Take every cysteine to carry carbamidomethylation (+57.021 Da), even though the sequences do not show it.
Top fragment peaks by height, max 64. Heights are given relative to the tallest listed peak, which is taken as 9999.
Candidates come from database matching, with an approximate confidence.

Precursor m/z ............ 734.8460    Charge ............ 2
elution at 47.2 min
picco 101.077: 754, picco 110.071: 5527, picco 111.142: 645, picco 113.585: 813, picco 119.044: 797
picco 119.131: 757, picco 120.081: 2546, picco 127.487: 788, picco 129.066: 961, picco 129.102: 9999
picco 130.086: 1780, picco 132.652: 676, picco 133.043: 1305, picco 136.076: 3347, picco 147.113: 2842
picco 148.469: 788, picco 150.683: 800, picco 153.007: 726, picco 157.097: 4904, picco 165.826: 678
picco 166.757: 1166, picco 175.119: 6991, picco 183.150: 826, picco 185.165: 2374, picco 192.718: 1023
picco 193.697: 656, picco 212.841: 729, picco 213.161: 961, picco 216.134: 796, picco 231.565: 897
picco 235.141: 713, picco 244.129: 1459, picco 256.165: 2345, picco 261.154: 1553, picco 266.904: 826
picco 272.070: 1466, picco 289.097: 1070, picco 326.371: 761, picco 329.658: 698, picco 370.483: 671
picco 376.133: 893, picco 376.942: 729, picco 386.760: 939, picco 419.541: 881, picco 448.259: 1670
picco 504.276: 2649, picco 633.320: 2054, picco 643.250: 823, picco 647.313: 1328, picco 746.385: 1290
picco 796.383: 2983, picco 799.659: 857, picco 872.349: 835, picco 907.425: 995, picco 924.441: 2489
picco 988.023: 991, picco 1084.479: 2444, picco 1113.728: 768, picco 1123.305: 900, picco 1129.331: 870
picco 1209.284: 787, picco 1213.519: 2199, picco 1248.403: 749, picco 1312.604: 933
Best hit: (+43.01)-LVECQYELTDR, high
Molecular formula: C61H97N17O23S | Monoisotopic mass: 1467.6664 Da | Mass error: +7.5 ppm | Protein match: ARF GTPase-activating protein GIT1 (GIT1, Q9Y2X7) | Residues whose order the peaks leave open: L8-D10
Matched peaks: y1 at 175.119, y4 at 504.276, y5 at 633.320, y6 at 796.383, y7 at 924.441, y8 at 1084.479, y9 at 1213.519, b1 at 157.097, b2 at 256.165, a1 at 129.102, int(CQ) at 289.097, imm(C(cam)) at 133.043, imm(Y) at 136.076

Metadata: Derived from Homo sapiens. The proteins underwent trypsin digestion. For these spectra the fragmentation method was HCD.